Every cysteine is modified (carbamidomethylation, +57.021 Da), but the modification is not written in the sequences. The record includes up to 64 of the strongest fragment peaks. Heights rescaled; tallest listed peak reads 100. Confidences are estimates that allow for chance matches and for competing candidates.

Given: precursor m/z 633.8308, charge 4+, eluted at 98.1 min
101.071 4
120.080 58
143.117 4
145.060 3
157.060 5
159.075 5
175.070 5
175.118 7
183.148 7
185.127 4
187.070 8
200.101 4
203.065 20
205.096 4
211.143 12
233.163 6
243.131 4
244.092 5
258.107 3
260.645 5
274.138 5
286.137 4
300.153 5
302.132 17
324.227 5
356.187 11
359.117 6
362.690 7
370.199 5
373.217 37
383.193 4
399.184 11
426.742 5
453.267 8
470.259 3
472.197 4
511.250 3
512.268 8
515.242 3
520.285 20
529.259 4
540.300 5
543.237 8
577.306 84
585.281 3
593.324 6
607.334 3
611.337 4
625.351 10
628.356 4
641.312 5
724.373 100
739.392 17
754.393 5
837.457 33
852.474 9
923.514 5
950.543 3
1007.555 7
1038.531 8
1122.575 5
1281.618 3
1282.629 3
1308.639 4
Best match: SDVPIIESAQLADADGLIFGFPTR (confidence 0.99)
Modified residues: none
Chemical formula: C114H178N28O37
Stretches of unproven order: S1-D2, S8-A12, D13-D15, P22-T23
Annotated peaks:
101.071  imm(Q)
120.080  imm(F)
159.075  internal SA
175.070  a2
175.118  y1
183.148  internal PI-CO
185.127  internal LA
187.070  internal AD
200.101  internal AQ
203.065  b2
205.096  internal FG
211.143  internal PI
243.131  internal IE
244.092  internal ADG
258.107  internal ADA
260.645  y4++
274.138  a3
286.137  internal DGL
300.153  internal LAD
302.132  b3
324.227  internal PII
356.187  y3-NH3
359.117  internal DADG
362.690  y6++
373.217  y3
399.184  b4
453.267  internal PIIE
512.268  b5
520.285  y4
540.300  internal PIIES
577.306  y5
611.337  internal PIIESA
625.351  b6
724.373  y6
754.393  b7
837.457  y7
950.543  y8
1007.555  y9
1308.639  y12

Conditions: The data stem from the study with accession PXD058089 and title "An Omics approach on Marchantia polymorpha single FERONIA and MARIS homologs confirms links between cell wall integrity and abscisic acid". Sample origin: Marchantia polymorpha. Sample details: run type: fraction series; material: thallus with rhizoids; pooled conditions: Tak-1, Tak-2, Mpfer-1, Mpmri-1; extract: strong cation exchange fractionation; fraction: SCX fraction 7. Proteolysis was carried out with trypsin. Acquisition: HCD on Q Exactive Plus.